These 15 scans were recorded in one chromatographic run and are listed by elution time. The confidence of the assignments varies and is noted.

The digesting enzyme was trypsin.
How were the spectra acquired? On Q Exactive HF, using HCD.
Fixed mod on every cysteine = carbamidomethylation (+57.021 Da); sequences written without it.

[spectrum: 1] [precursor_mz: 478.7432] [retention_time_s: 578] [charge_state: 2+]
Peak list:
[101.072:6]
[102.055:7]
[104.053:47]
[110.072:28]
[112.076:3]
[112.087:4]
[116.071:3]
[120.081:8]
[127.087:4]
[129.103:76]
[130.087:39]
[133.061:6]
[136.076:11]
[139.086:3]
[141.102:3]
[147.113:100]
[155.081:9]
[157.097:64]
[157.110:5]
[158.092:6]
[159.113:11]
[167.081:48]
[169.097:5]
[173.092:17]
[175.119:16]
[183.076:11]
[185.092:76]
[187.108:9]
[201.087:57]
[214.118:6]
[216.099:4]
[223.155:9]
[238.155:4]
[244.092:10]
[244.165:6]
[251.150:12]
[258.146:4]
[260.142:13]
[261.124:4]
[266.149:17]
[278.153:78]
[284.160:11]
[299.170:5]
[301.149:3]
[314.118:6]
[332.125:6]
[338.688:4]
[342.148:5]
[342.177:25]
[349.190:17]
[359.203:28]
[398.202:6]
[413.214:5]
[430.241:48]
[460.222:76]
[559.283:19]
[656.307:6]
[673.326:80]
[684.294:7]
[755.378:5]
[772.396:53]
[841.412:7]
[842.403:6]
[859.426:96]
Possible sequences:
* PSVNEAPSR, confident
Modifications: none
Monoisotopic mass: 955.4723 Da
Explained intensity: 56%
Peak annotations: 175.119 (y1 +R), 359.203 (y3 +PS), 430.241 (y4 +A), 559.283 (y5 +E), 673.326 (y6 +N), 772.396 (y7 +V), 859.426 (y8 +S), 185.092 (b2 +PS), 284.160 (b3 +V), 398.202 (b4 +N), 157.110 (y1-18), 158.092 (y1-17), 342.177 (y3-17), 413.214 (y4-17), 841.412 (y8-18), 842.403 (y8-17), 167.081 (b2-18), 266.149 (b3-18), 157.097 (a2), 141.102 (internal AP-28), 159.113 (internal SV-28), 169.097 (internal AP), 173.092 (internal EA-28), 183.076 (internal EA-18), 187.108 (internal SV), 201.087 (internal EA), 214.118 (internal VN), 216.099 (internal NE-28), 244.092 (internal NE), 301.149 (internal SVN), 102.055 (E immonium), 112.087 (R-17 immonium)

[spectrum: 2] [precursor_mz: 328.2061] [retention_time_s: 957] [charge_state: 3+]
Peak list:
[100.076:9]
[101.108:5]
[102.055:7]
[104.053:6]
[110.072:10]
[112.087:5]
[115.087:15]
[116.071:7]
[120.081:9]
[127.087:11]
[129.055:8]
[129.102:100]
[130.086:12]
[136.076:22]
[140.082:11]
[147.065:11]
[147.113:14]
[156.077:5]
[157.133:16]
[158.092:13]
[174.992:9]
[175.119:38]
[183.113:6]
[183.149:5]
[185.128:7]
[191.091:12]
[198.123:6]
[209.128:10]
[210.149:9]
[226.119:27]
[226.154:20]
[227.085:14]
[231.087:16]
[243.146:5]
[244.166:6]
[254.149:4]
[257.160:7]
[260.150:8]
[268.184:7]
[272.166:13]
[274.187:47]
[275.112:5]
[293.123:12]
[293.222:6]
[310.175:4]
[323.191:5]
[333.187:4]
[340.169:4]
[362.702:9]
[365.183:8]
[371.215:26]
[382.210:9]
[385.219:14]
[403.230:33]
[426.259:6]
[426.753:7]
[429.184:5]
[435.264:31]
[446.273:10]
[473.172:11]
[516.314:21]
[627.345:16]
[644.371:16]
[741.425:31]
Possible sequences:
* IKPQIEVR, confident
Modifications: none
Monoisotopic mass: 981.5971 Da
Explained intensity: 38%
Specificity: one end was not made by the enzyme
Peak annotations: 175.119 (y1 +R), 274.187 (y2 +V), 403.230 (y3 +E), 516.314 (y4 +I), 644.371 (y5 +Q), 741.425 (y6 +P), 371.215 (y6^2), 435.264 (y7^2 +K), 158.092 (y1-17), 257.160 (y2-17), 385.219 (y3-18), 627.345 (y5-17), 362.702 (y6-17^2), 426.259 (y7-18^2), 426.753 (y7-17^2), 101.108 (K immonium), 102.055 (E immonium), 112.087 (R-17 immonium)

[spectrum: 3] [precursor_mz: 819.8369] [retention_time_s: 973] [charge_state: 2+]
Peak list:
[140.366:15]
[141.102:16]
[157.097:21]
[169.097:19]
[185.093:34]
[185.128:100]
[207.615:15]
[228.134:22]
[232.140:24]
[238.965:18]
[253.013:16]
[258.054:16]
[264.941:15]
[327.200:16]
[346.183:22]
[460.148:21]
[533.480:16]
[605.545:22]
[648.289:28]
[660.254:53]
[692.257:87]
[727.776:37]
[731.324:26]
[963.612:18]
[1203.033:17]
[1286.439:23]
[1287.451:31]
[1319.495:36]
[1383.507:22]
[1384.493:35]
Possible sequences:
* IAAPSCDEM(+15.99)GNMNGR, probable
Modifications: oxidation on M9
Monoisotopic mass: 1637.6596 Da
Explained intensity: 61%
Specificity: one end was not made by the enzyme
Peak annotations: 232.140 (y2 +GR), 346.183 (y3 +N), 648.289 (y6 +GNM), 1383.507 (y12), 692.257 (y12^2), 727.776 (y13^2 +A), 185.128 (b2 +IA), 731.324 (y7-64), 660.254 (y12-64^2), 141.102 (internal AP-28), 157.097 (internal PS-28), 169.097 (internal AP), 185.093 (internal PS), 460.148 (internal PSCD)

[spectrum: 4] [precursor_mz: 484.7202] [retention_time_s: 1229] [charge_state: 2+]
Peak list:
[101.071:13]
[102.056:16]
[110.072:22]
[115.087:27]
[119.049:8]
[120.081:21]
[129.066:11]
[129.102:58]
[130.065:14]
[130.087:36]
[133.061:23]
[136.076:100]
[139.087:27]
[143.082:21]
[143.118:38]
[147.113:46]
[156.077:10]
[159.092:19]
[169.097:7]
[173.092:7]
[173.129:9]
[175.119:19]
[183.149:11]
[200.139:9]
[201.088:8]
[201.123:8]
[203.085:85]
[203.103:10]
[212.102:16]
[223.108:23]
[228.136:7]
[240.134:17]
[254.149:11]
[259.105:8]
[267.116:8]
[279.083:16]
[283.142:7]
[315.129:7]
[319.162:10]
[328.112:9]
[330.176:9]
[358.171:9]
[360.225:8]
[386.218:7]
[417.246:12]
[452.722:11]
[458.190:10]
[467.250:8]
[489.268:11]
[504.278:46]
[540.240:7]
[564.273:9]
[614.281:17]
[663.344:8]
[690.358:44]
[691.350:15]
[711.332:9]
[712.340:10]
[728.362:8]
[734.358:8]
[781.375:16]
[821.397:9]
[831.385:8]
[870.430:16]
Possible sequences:
* M(+15.99)MWSGGGVK, probable
* MM(+15.99)WSGGGVK, unlikely
Modifications: oxidation on M1
Monoisotopic mass: 967.4256 Da
Explained intensity: 28%
Specificity: one end was not made by the enzyme
Peak annotations (first sequence): 147.113 (y1 +K), 360.225 (y4 +GGV), 417.246 (y5 +G), 504.278 (y6 +S), 690.358 (y7 +W), 821.397 (y8 +M), 279.083 (b2 +M(+15.99)M), 129.102 (y1-18), 130.087 (y1-17), 452.722 (parent-64^2), 259.105 (internal SGGG), 159.092 (W immonium)

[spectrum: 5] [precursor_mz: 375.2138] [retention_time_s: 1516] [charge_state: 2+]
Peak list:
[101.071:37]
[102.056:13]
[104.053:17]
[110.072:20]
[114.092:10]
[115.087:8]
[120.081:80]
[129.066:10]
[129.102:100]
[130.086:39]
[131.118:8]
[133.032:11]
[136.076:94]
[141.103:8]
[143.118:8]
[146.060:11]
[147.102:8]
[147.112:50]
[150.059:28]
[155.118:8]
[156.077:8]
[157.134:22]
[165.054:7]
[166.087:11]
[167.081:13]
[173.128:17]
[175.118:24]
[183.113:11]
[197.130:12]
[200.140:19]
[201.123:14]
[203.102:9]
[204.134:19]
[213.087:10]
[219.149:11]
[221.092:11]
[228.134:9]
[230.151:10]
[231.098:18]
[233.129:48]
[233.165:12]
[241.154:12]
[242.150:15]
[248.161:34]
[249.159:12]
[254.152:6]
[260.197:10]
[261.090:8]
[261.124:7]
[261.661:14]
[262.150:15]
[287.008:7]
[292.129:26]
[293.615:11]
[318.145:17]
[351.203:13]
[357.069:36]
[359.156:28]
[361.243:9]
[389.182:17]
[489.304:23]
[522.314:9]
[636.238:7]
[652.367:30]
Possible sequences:
* PYGAITK, confident
Modifications: none
Monoisotopic mass: 748.4119 Da
Explained intensity: 42%
Specificity: one end was not made by the enzyme
Peak annotations: 147.112 (y1 +K), 248.161 (y2 +T), 361.243 (y3 +I), 489.304 (y5 +GA), 652.367 (y6 +Y), 261.124 (b2 +PY), 318.145 (b3 +G), 389.182 (b4 +A), 129.102 (y1-18), 130.086 (y1-17), 230.151 (y2-18), 233.129 (a2), 242.150 (internal GAI), 292.129 (internal YGA), 136.076 (Y immonium)

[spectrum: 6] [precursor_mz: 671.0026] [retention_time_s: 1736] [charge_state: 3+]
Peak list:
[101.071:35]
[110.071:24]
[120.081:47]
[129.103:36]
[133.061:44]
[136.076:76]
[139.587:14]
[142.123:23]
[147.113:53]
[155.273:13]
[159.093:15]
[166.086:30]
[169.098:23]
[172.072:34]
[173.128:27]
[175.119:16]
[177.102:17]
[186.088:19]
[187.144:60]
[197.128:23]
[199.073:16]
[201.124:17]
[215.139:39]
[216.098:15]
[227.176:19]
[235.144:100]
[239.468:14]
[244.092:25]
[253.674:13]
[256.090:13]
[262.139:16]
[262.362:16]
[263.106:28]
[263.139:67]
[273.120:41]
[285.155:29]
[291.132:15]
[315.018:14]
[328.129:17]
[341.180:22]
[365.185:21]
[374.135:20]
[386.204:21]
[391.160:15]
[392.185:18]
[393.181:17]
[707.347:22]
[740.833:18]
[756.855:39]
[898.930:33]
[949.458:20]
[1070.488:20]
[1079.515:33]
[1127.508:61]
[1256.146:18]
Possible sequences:
* ITNGISGQLGPEHNSIMDK, confident
Modifications: none
Monoisotopic mass: 2009.9840 Da
Explained intensity: 38%
Specificity: one end was not made by the enzyme
Peak annotations: 147.113 (y1 +K), 262.139 (y2 +D), 393.181 (y3 +M), 707.347 (y6 +NSI), 1070.488 (y9 +PEH), 1127.508 (y10 +G), 756.855 (y14^2), 898.930 (y17^2 +NGI), 949.458 (y18^2 +T), 215.139 (b2 +IT), 386.204 (b4 +NG), 129.103 (y1-18), 197.128 (b2-18), 187.144 (a2), 273.120 (internal TNG), 285.155 (internal NGI), 101.071 (Q immonium), 110.071 (H immonium)

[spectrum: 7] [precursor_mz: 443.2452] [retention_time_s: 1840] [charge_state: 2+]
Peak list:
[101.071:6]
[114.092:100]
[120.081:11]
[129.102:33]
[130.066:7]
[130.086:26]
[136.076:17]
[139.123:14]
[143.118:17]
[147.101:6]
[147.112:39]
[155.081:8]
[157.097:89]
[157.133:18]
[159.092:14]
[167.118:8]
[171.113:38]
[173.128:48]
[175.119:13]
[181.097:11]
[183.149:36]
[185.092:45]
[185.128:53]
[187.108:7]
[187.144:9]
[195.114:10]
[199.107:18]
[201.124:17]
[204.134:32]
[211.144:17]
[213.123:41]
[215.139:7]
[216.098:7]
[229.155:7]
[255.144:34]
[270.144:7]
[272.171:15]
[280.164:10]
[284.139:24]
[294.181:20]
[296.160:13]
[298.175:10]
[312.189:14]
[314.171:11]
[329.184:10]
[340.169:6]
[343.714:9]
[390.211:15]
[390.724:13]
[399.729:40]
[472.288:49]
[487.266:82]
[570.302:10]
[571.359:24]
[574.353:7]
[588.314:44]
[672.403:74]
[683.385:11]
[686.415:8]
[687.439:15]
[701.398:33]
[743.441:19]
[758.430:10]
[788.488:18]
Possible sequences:
* SPLTPWGK, confident
Modifications: none
Monoisotopic mass: 884.4756 Da
Explained intensity: 40%
Peak annotations: 147.112 (y1 +K), 204.134 (y2 +G), 390.211 (y3 +W), 487.266 (y4 +P), 588.314 (y5 +T), 701.398 (y6 +L), 399.729 (y7^2 +P), 185.092 (b2 +SP), 298.175 (b3 +L), 129.102 (y1-18), 130.086 (y1-17), 187.108 (y2-17), 570.302 (y5-18), 683.385 (y6-18), 390.724 (y7-18^2), 280.164 (b3-18), 157.097 (a2), 294.181 (internal PLT-18), 312.189 (internal PLT), 159.092 (W immonium)

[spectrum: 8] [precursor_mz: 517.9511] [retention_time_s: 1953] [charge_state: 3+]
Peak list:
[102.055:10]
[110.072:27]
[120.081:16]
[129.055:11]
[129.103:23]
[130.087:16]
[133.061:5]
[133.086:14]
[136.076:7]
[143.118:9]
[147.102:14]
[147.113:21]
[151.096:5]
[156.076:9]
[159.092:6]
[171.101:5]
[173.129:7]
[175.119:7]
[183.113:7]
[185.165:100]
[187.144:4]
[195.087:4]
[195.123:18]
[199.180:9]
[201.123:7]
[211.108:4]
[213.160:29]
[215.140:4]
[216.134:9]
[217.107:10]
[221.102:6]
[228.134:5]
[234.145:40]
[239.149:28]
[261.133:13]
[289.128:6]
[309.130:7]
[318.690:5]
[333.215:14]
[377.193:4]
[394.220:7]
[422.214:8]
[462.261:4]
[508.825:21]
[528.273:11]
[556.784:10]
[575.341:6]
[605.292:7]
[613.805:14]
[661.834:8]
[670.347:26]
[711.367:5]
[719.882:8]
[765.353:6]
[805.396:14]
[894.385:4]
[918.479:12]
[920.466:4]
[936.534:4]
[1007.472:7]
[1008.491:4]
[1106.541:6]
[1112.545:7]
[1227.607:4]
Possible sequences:
* IVINGHLDDIEVSK, confident
Modifications: none
Monoisotopic mass: 1550.8304 Da
Explained intensity: 58%
Specificity: one end was not made by the enzyme
Peak annotations: 147.113 (y1 +K), 234.145 (y2 +S), 333.215 (y3 +V), 462.261 (y4 +E), 575.341 (y5 +I), 805.396 (y7 +DD), 918.479 (y8 +L), 528.273 (y9^2 +H), 556.784 (y10^2 +G), 613.805 (y11^2 +N), 670.347 (y12^2 +I), 719.882 (y13^2 +V), 213.160 (b2 +IV), 129.103 (y1-18), 130.087 (y1-17), 216.134 (y2-18), 605.292 (y11-17^2), 661.834 (y12-17^2), 711.367 (y13-17^2), 185.165 (a2), 195.087 (internal GH), 228.134 (internal IN), 309.130 (internal NGH), 422.214 (internal INGH), 102.055 (E immonium), 110.072 (H immonium)

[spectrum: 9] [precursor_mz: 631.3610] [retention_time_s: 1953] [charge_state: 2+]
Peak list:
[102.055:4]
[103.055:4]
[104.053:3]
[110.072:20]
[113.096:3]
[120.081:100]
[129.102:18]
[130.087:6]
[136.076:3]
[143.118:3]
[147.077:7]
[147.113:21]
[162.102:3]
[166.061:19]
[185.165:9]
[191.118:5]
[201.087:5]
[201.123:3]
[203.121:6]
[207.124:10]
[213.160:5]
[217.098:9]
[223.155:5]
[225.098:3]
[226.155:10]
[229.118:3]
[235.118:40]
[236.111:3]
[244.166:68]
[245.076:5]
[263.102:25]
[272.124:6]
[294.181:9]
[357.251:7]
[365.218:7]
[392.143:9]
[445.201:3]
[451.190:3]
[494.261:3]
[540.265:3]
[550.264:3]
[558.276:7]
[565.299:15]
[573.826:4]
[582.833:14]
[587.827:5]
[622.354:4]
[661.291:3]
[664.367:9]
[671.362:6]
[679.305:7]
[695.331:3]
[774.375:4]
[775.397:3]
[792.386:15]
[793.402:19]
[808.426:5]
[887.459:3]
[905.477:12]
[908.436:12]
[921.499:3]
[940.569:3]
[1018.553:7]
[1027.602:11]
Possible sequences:
* PHSEVELILPK, confident
Modifications: none
Monoisotopic mass: 1260.7078 Da
Explained intensity: 47%
Peak annotations: 147.113 (y1 +K), 244.166 (y2 +P), 357.251 (y3 +L), 940.569 (y8), 1027.602 (y9 +S), 582.833 (y10^2 +H), 235.118 (b2 +PH), 451.190 (b4 +SE), 550.264 (b5 +V), 679.305 (b6 +E), 792.386 (b7 +L), 905.477 (b8 +I), 1018.553 (b9 +L), 129.102 (y1-18), 130.087 (y1-17), 226.155 (y2-18), 573.826 (y10-18^2), 661.291 (b6-18), 774.375 (b7-18), 887.459 (b8-18), 207.124 (a2), 622.354 (parent-18^2), 201.123 (internal EV-28), 225.098 (internal HS), 229.118 (internal EV), 102.055 (E immonium), 110.072 (H immonium)

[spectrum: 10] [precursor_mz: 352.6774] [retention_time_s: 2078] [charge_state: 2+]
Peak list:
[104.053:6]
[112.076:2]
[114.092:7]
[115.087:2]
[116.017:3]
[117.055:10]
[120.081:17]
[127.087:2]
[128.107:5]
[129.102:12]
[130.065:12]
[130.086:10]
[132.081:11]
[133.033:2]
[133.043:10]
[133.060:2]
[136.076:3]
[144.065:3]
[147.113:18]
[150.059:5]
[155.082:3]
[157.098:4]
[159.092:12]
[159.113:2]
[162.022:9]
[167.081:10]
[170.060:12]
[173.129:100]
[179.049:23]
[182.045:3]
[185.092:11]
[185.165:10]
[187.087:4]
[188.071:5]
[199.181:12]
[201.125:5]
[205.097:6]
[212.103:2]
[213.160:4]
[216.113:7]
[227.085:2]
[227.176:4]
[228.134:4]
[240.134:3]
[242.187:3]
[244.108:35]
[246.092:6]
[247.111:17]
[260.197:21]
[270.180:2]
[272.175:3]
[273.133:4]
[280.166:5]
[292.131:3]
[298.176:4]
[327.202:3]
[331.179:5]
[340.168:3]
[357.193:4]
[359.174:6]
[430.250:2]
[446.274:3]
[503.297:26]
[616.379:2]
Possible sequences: unknown

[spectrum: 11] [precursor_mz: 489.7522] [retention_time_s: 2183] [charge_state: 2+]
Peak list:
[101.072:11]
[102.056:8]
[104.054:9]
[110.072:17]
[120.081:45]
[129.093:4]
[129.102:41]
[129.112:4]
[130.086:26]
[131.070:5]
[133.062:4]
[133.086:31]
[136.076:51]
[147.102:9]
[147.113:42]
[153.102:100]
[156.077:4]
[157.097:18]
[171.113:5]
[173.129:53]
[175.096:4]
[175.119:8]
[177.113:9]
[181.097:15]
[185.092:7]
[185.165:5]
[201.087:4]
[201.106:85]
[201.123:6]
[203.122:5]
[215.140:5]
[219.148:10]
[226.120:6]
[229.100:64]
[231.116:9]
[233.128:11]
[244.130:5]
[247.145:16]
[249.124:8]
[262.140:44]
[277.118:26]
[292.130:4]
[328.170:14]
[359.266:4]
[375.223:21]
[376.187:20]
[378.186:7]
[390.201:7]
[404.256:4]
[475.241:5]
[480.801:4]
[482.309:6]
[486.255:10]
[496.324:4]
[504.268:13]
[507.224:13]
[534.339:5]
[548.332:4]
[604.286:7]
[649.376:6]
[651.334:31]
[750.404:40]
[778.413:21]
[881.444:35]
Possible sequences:
* PMVFEIDK, confident
Modifications: none
Monoisotopic mass: 977.4892 Da
Explained intensity: 59%
Peak annotations: 147.113 (y1 +K), 262.140 (y2 +D), 375.223 (y3 +I), 504.268 (y4 +E), 651.334 (y5 +F), 750.404 (y6 +V), 881.444 (y7 +M), 229.100 (b2 +PM), 328.170 (b3 +V), 475.241 (b4 +F), 604.286 (b5 +E), 129.102 (y1-18), 130.086 (y1-17), 244.130 (y2-18), 486.255 (y4-18), 201.106 (a2), 203.122 (internal MV-28), 219.148 (internal VF-28), 231.116 (internal MV), 247.145 (internal VF), 249.124 (internal FE-28), 277.118 (internal FE), 376.187 (internal VFE), 378.186 (internal MVF), 390.201 (internal FEI), 507.224 (internal MVFE), 102.056 (E immonium), 104.054 (M immonium), 120.081 (F immonium)

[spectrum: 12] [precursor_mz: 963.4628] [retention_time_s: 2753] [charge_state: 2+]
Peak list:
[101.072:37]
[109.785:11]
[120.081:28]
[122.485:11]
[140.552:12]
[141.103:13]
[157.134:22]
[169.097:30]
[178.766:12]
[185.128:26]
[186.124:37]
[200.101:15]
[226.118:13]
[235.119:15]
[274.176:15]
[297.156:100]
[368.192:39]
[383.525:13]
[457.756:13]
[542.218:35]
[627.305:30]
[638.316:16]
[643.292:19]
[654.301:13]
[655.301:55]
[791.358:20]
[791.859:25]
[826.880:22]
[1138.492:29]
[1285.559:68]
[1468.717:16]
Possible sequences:
* FCPHIPQEEFPAQALAA, probable
Modifications: only the fixed ones
Monoisotopic mass: 1924.9142 Da
Explained intensity: 65%
Specificity: one end was not made by the enzyme
Peak annotations: 274.176 (y3 +LAA), 542.218 (b4), 655.301 (b5 +I), 1138.492 (b9), 1285.559 (b10 +F), 643.292 (b10^2), 791.358 (b13^2 +PAQ), 826.880 (b14^2 +A), 627.305 (a5), 297.156 (internal PAQ), 368.192 (internal PAQA), 101.072 (Q immonium), 120.081 (F immonium), 791.859 (b13^2 13C)

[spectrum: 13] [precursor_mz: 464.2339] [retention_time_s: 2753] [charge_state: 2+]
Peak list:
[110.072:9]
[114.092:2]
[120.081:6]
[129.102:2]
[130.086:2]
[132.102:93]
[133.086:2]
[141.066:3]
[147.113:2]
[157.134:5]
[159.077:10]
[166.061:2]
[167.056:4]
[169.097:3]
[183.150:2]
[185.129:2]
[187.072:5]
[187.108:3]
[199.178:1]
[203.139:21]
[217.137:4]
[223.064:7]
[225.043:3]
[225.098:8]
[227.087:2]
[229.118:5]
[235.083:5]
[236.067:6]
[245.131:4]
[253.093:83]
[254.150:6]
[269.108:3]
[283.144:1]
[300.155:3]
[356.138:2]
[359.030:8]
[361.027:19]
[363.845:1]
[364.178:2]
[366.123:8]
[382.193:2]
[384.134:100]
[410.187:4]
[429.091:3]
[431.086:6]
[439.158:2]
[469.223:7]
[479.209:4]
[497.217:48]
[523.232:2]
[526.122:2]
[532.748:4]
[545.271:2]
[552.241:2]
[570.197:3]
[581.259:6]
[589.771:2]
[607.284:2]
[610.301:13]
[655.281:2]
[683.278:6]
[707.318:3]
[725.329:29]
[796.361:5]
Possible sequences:
* DHMILDAL, confident
Modifications: none
Monoisotopic mass: 926.4532 Da
Explained intensity: 78%
Specificity: one end was not made by the enzyme
Peak annotations: 132.102 (y1 +L), 203.139 (y2 +A), 253.093 (b2 +DH), 384.134 (b3 +M), 497.217 (b4 +I), 610.301 (b5 +L), 725.329 (b6 +D), 796.361 (b7 +A), 114.092 (y1-18), 185.129 (y2-18), 300.155 (y3-18), 235.083 (b2-18), 366.123 (b3-18), 479.209 (b4-18), 707.318 (b6-18), 225.098 (a2), 356.138 (a3), 469.223 (a4), 159.077 (internal DA-28), 187.072 (internal DA), 217.137 (internal MI-28), 229.118 (internal LD), 245.131 (internal MI), 269.108 (internal HM), 382.193 (internal HMI), 110.072 (H immonium)

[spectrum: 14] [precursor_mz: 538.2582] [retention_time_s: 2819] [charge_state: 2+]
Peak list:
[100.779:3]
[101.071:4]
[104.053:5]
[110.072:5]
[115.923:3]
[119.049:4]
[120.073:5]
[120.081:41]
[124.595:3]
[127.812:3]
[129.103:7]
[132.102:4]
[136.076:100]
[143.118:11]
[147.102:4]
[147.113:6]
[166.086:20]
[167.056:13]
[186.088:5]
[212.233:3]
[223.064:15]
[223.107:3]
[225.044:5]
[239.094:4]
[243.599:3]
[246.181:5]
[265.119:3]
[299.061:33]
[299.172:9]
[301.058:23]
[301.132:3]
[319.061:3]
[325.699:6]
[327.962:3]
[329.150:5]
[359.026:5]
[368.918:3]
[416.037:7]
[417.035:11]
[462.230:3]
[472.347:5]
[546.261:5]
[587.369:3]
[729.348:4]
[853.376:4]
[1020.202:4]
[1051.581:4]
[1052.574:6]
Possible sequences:
* QGIYTPSYF, possible
Peak annotations: 166.086 (y1 +F), 329.150 (y2 +Y), 186.088 (b2 +QG), 299.172 (b3 +I), 462.230 (b4 +Y), 546.261 (b5-17), 101.071 (a1), 265.119 (internal YT), 120.081 (F immonium), 136.076 (Y immonium)

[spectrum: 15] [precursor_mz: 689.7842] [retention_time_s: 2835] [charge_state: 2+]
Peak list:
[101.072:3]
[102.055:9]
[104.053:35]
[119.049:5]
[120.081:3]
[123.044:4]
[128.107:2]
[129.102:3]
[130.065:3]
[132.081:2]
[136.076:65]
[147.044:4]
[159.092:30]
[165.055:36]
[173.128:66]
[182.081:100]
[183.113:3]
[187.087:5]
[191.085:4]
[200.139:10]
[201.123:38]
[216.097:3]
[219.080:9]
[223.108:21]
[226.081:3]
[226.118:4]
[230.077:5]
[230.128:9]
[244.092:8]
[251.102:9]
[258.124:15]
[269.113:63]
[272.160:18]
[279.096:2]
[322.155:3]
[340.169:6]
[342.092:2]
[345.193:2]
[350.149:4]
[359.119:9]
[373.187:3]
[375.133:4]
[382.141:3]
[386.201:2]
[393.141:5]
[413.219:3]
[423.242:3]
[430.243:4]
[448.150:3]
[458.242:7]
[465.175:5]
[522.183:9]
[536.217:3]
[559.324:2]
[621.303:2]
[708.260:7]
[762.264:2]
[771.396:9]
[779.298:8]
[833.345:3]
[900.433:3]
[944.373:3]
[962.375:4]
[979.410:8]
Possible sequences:
* TVAWYDNEMSY, confident
Modifications: none
Monoisotopic mass: 1377.5547 Da
Explained intensity: 77%
Specificity: one end was not made by the enzyme
Peak annotations: 182.081 (y1 +Y), 269.113 (y2 +S), 201.123 (b2 +TV), 272.160 (b3 +A), 458.242 (b4 +W), 621.303 (b5 +Y), 979.410 (b8 +DNE), 251.102 (y2-18), 382.141 (y3-18), 183.113 (b2-18), 833.345 (b7-17), 173.128 (a2), 430.243 (a4), 191.085 (internal MS-28), 216.097 (internal NE-28), 219.080 (internal MS), 226.081 (internal NE-18), 230.077 (internal DN), 230.128 (internal AW-28), 244.092 (internal NE), 258.124 (internal AW), 279.096 (internal YD), 322.155 (internal WY-28), 350.149 (internal WY), 359.119 (internal DNE), 375.133 (internal NEM), 393.141 (internal YDN), 465.175 (internal WYD), 522.183 (internal YDNE), 536.217 (internal AWYD), 102.055 (E immonium), 104.053 (M immonium), 136.076 (Y immonium), 159.092 (W immonium)